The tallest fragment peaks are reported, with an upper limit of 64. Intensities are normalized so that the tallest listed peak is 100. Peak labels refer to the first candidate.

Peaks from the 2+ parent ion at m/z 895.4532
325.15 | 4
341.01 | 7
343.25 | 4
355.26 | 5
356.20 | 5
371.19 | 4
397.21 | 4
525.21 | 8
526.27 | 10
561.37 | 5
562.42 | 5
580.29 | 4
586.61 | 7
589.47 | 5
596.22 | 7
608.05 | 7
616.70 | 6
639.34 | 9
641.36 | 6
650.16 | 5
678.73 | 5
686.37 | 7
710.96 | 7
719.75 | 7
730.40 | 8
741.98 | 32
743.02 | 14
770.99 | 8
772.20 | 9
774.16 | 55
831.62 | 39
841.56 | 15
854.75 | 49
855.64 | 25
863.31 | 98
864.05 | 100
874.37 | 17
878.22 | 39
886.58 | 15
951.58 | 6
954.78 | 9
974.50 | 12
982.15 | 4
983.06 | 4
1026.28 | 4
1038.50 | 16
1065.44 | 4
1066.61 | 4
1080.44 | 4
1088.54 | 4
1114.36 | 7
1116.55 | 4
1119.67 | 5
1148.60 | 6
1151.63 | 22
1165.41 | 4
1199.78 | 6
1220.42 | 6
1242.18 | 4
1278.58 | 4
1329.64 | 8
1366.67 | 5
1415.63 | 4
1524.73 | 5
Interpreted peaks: y5 = 561.37, y8 = 951.58, y9 = 1038.50, y10 = 1151.63, b3 = 397.21, b4 = 526.27, b5 = 639.34, b12 = 1415.63, p-H2O^2+ = 886.58
Ranking:
* (+26)-QLEELLSDM(ox)KADVTR [very low, 35%]
Observed mass: 1788.892 Da

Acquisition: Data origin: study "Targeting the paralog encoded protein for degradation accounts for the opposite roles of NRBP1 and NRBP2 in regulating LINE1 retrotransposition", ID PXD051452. The biological source of the sample is Homo sapiens. Cleaved with trypsin. Fragments were measured at unit resolution, so match them within 0.5 m/z.